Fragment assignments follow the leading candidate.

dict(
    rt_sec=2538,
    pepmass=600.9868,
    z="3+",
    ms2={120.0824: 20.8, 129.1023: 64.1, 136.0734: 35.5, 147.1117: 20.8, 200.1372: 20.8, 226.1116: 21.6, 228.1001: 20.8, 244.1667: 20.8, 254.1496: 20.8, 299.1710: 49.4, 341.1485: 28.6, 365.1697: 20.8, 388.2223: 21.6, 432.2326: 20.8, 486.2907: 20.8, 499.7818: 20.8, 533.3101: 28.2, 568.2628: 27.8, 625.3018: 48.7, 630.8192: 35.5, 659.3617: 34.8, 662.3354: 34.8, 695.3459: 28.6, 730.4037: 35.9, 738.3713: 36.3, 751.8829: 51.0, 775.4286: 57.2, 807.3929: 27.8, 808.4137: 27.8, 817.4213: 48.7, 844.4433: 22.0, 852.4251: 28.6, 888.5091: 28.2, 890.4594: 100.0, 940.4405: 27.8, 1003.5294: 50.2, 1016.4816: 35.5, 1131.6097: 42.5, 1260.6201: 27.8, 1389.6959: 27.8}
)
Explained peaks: 533.3101 (y4), 662.3354 (y5), 775.4286 (y6), 388.2223 (y6++), 890.4594 (y7), 1003.5294 (y8), 1131.6097 (y9), 1260.6201 (y10), 630.8192 (y10++), 1389.6959 (y11), 695.3459 (y11++), 751.8829 (y12++), 844.4433 (y14++), 299.1710 (b3), 807.3929 (y13-NH3++)
Assignment: IGQLEEQLDLETKER (90%)
Modified residues: none
Chemical formula: C76H129N21O29
Calculated monoisotopic mass: 1799.9265 Da
Error: +6.7 ppm
Bond coverage: 10 of 14
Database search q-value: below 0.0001
Stretches of unproven order: G2-Q3, T12-R15

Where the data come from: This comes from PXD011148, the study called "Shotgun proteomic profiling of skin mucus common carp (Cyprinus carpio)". The sample originates from Cyprinus carpio. Proteins were proteolysed with trypsin. Instrument | TripleTOF 5600.